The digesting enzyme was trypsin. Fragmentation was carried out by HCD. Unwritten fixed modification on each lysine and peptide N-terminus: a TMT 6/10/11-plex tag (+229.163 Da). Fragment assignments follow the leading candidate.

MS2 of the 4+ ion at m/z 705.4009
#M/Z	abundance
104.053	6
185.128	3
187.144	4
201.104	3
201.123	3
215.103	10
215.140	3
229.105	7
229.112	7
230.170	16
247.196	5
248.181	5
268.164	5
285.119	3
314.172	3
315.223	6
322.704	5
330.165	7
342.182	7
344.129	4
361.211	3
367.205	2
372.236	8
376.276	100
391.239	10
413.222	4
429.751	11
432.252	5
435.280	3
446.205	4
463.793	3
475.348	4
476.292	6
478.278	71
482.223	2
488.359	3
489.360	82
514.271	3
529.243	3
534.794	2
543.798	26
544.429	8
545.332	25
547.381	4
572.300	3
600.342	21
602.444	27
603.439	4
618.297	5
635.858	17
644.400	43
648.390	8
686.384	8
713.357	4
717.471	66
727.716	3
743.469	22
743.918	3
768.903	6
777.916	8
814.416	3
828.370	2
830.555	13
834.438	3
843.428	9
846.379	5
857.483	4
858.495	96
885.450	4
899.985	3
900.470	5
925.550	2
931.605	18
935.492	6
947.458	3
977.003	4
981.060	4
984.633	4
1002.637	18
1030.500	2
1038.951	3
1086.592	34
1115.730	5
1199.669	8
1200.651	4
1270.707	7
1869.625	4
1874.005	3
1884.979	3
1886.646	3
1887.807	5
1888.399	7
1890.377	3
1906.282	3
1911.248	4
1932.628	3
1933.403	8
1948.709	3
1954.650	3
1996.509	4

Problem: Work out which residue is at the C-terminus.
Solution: K, that is, lysine.

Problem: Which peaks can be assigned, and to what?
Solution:
y1 +K	376.276
y2 +L	489.360
y3 +L	602.444
y4 +D	717.471
y5 +I	830.555
y6 +T	931.605
y7 +A	1002.637
y8 +I	1115.730
y17(2+)	981.060
b1 +M	361.211
b2 +A	432.252
b3 +L	545.332
b4 +V	644.400
b5 +V	743.469
b6 +D	858.495
b8 +PM	1086.592
b9 +L	1199.669
b10 +A	1270.707
y7-H2O	984.633
internal AL	185.128
internal TI-CO	187.144
internal VD	215.103
internal TI	215.140
internal VVD	314.172
internal TID	330.165
internal PML	342.182
internal DPM	344.129
internal PMLA	413.222
internal PMLAT	514.271
Imm-M	104.053
intact tag	230.170

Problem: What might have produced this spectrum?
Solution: MALVVDPMLATGGSMIATIDLLK [probable]

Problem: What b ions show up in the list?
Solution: b1, b2, b3, b4, b5, b6, b8, b9 and b10.

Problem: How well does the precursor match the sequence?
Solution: The calculated m/z is 705.4029, so the error is -2.8 ppm.

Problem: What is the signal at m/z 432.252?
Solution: m/z 432.252 represents b2, namely the first 2 residues (MA), charge 1+.

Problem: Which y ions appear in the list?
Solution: y1, y2, y3, y4, y5, y6, y7, y8 and y17.